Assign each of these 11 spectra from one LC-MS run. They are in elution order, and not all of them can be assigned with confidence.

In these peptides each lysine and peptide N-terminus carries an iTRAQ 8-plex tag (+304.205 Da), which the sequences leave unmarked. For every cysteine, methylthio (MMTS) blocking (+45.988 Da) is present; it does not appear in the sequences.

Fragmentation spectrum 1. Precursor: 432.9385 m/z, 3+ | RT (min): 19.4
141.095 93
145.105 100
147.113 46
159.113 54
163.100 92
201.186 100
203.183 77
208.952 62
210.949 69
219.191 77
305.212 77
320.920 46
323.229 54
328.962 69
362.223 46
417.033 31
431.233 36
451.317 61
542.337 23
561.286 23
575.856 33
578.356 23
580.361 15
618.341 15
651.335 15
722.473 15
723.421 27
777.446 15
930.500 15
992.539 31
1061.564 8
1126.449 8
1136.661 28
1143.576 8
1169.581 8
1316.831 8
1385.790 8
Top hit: no peptide assigned

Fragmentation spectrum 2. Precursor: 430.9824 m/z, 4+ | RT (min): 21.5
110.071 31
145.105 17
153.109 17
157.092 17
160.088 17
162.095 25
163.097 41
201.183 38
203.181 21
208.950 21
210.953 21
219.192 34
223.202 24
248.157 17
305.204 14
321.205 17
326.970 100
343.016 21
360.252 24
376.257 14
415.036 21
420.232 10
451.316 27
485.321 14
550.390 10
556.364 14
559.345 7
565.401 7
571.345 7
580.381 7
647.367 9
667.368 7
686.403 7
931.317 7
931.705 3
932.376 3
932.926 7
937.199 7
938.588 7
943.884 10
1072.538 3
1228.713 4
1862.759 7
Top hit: unidentified

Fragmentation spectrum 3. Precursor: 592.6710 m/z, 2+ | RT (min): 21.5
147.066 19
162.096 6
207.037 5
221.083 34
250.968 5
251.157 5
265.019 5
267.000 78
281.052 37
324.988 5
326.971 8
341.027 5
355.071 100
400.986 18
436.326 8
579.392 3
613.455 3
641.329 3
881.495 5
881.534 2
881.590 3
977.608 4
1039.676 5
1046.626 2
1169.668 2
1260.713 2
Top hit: none found

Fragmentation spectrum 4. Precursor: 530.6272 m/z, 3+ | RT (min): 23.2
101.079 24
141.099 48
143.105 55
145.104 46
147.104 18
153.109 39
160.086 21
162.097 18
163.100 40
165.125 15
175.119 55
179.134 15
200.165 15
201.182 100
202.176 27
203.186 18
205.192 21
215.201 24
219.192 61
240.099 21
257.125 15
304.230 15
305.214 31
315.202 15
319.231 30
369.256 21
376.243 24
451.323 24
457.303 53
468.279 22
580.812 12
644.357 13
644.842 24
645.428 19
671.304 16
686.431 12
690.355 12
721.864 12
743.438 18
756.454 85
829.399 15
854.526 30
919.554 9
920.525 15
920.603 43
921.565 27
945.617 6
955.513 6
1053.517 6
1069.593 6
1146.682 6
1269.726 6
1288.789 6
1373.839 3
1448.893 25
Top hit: no peptide assigned

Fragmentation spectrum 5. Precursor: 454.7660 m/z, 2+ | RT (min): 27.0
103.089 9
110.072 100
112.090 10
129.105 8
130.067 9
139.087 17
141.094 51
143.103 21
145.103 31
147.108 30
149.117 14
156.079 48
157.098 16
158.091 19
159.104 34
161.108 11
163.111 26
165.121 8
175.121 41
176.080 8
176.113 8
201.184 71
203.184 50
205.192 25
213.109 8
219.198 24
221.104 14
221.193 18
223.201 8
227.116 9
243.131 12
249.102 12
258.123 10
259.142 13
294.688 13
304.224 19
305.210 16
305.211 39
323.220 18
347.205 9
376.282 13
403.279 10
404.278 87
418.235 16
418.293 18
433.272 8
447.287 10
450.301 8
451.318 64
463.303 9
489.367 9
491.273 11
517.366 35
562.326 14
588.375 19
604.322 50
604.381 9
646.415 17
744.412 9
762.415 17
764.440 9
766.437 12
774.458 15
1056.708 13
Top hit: no confident match

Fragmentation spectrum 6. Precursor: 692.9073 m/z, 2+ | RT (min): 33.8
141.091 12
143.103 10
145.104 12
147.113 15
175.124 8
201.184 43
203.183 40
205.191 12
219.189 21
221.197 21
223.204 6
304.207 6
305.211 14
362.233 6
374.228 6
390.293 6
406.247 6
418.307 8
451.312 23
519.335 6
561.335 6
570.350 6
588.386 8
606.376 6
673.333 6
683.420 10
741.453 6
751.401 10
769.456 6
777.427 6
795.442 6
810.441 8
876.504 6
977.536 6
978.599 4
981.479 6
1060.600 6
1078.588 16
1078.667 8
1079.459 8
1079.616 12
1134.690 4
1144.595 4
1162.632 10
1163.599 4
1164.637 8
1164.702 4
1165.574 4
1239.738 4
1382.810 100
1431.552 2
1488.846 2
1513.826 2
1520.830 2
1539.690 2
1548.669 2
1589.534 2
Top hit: not identified

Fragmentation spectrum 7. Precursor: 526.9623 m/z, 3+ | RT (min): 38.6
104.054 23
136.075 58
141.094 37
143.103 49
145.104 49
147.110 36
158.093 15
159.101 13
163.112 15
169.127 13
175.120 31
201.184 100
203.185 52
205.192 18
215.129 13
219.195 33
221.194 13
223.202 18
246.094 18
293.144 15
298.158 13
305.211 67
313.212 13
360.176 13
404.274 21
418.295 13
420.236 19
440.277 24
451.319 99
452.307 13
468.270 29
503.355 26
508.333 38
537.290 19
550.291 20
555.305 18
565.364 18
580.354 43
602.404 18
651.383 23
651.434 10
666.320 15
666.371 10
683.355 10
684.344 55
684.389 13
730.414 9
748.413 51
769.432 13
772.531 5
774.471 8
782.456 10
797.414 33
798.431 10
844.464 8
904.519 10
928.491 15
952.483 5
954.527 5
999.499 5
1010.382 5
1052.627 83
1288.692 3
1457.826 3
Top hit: YSEIMAEK
Estimated confidence: 90%
Runners-up: -
Fragment matches:
104.054 23 imm. M
136.075 58 imm. Y
141.094 37 none
143.103 49 none
145.104 49 none
147.110 36 none
158.093 15 none
159.101 13 none
163.112 15 none
169.127 13 none
175.120 31 none
201.184 100 none
203.185 52 none
205.192 18 none
215.129 13 none
219.195 33 none
221.194 13 none
223.202 18 none
246.094 18 none
293.144 15 none
298.158 13 none
305.211 67 tag ion
313.212 13 none
360.176 13 none
404.274 21 none
418.295 13 none
420.236 19 none
440.277 24 a1
451.319 99 y1
452.307 13 none
468.270 29 b1
503.355 26 none
508.333 38 none
537.290 19 b2-18
550.291 20 none
555.305 18 b2
565.364 18 none
580.354 43 y2
602.404 18 none
651.383 23 y3
651.434 10 none
666.320 15 none
666.371 10 none
683.355 10 none
684.344 55 b3
684.389 13 none
730.414 9 none
748.413 51 none
769.432 13 a4
772.531 5 none
774.471 8 none
782.456 10 none
797.414 33 b4
798.431 10 none
844.464 8 none
904.519 10 none
928.491 15 none
952.483 5 none
954.527 5 none
999.499 5 b6
1010.382 5 none
1052.627 83 none
1288.692 3 none
1457.826 3 none

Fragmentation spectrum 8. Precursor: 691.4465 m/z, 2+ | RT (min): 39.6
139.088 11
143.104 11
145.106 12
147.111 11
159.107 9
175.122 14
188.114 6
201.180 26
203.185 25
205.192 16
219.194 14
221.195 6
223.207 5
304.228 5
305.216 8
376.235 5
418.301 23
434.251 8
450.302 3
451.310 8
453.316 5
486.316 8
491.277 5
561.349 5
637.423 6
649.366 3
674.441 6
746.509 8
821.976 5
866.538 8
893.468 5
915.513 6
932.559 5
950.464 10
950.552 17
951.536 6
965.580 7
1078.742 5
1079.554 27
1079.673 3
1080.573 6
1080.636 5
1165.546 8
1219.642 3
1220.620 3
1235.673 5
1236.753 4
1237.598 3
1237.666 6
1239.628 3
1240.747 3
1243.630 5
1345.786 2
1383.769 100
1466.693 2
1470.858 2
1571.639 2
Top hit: none found

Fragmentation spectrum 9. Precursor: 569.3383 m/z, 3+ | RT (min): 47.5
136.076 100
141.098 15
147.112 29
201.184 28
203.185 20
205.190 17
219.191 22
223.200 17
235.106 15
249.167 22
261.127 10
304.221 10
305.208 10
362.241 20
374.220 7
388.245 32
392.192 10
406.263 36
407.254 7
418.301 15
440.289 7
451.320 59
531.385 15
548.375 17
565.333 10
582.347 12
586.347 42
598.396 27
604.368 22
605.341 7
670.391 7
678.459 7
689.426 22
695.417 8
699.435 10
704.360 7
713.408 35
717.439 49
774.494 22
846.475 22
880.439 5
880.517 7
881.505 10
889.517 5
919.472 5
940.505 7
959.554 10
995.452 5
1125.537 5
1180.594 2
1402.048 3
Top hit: TPTLYLDFK
Estimated confidence: 98%
Runners-up: -
Fragment matches:
136.076 100 imm. Y
141.098 15 none
147.112 29 none
201.184 28 none
203.185 20 none
205.190 17 none
219.191 22 none
223.200 17 none
235.106 15 none
249.167 22 none
261.127 10 none
304.221 10 none
305.208 10 none
362.241 20 none
374.220 7 none
388.245 32 none
392.192 10 none
406.263 36 b1
407.254 7 none
418.301 15 none
440.289 7 none
451.320 59 y1
531.385 15 none
548.375 17 none
565.333 10 none
582.347 12 none
586.347 42 b3-18
598.396 27 y2
604.368 22 b3
605.341 7 none
670.391 7 none
678.459 7 none
689.426 22 none
695.417 8 y3-18
699.435 10 b4-18
704.360 7 none
713.408 35 y3
717.439 49 b4
774.494 22 none
846.475 22 none
880.439 5 none
880.517 7 b5
881.505 10 none
889.517 5 none
919.472 5 none
940.505 7 none
959.554 10 none
995.452 5 none
1125.537 5 none
1180.594 2 none
1402.048 3 none

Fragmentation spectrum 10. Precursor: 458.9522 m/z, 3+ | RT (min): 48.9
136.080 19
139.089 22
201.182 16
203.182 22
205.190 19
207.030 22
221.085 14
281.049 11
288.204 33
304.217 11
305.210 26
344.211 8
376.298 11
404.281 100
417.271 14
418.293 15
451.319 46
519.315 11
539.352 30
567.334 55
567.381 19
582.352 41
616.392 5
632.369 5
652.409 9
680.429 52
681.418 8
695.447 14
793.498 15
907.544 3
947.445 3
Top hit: none found

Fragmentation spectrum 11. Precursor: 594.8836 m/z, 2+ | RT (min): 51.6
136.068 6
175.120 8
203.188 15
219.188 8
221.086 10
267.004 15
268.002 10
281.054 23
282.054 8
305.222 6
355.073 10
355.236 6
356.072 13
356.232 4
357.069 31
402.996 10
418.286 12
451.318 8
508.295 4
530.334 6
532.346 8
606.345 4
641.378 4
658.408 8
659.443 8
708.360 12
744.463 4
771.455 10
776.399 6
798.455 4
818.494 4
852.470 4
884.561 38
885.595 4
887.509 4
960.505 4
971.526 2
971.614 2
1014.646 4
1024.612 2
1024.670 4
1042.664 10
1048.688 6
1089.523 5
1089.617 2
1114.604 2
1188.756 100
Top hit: not identified

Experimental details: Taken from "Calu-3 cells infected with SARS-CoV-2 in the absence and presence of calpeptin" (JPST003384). Source organism: Homo sapiens. Sample conditions: strain: Calu-3; material: cells. Protein digestion was performed with trypsin. Recorded on TripleTOF 5600.